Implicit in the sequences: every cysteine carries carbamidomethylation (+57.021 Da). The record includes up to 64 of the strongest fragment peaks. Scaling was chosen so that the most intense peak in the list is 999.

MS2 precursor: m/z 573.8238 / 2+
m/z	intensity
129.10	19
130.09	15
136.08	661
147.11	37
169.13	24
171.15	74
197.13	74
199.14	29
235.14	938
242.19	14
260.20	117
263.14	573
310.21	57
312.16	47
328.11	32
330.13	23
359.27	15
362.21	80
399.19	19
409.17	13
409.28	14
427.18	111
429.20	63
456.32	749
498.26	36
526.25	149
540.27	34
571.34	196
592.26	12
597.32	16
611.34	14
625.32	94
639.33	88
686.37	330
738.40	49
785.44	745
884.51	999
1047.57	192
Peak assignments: 884.51 (y_8), 235.14 (a_2), 456.32 (y_4), 785.44 (y_7), 136.08 (imm Y), 263.14 (b_2), 686.37 (y_6), 571.34 (y_5), 1047.57 (y_9), 260.20 (y_2), 427.18 (internal VDDP), 362.21 (b_3), 171.15 (internal VV-CO), 197.13 (internal PV), 429.20 (internal VVDD), 310.21 (internal PVL), 312.16 (internal DPV), 147.11 (y_1), 328.11 (internal DDP), 199.14 (internal VV), 169.13 (internal PV-CO), 330.13 (internal VDD), 129.10 (y_1-H2O), 359.27 (y_3), 130.09 (y_1-NH3), 242.19 (y_2-H2O)
Candidate: VYVVDDPVLK (secure)
Mods: none
Error: -0.2 ppm
Matched intensity: 92%

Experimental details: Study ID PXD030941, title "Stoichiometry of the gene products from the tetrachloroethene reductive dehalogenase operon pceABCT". Proteins were digested with trypsin. Data were collected on Orbitrap Exploris 480.